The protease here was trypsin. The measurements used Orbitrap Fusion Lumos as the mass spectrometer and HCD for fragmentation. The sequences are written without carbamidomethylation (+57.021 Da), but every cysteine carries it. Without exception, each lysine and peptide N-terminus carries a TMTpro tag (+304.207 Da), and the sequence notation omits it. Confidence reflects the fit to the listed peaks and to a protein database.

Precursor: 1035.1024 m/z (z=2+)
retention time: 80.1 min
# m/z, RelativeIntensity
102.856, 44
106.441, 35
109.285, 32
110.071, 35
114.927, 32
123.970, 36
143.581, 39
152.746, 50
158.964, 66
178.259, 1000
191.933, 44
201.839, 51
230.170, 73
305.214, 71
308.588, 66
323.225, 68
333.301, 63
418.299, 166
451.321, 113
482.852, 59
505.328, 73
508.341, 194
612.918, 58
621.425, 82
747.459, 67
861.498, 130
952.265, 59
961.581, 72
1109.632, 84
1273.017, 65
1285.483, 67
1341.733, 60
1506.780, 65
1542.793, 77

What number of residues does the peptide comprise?
It contains 14 residues.

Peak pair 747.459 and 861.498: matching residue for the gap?
Gap of 114.039 observed, consistent with residue mass 114.043 for asparagine (N).

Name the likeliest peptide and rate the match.
* ISLENVGCASLIGK (firm)

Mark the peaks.
- y1, 451.32
- y2, 508.34
- y3, 621.43
- y8, 1109.63
- b1, 418.30
- b2, 505.33
- b4, 747.46
- b5, 861.50
- intact tag, 305.21

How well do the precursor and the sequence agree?
The error is +2.7 ppm, given a calculated m/z of 1035.0997.